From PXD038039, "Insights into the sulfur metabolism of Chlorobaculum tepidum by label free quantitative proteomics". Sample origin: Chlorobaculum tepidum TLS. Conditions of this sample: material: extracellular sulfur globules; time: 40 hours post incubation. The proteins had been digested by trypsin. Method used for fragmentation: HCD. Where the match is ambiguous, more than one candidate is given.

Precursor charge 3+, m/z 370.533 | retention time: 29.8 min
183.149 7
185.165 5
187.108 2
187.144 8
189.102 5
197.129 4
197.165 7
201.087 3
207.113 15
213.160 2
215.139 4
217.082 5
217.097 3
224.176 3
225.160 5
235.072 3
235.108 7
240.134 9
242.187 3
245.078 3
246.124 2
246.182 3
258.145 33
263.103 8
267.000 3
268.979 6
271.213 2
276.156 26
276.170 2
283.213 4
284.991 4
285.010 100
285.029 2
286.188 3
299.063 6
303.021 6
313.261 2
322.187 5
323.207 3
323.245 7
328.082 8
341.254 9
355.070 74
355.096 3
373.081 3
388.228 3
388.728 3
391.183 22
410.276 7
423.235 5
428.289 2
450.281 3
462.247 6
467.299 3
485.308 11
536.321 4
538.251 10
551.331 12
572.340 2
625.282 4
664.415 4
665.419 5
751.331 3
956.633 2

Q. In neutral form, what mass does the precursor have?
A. 1108.577 Da; that is (m/z − 1.00728) times 3.

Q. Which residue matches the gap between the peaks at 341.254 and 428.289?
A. Gap: 87.035 | Match: serine (S) | Residue mass: 87.032

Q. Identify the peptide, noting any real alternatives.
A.
1) KLVSGSFDEK | 99%

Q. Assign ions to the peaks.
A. b2-H2O at 224.176; b2-NH3 at 225.160; b2 at 242.187; y2-H2O at 258.145; y2 at 276.156; a3 at 313.261; b3-H2O at 323.245; b3 at 341.254; y3 at 391.183; b4-H2O at 410.276; b4 at 428.289; b5-H2O at 467.299; b5 at 485.308; y4 at 538.251; b6 at 572.340; y5 at 625.282; y7-H2O at 751.331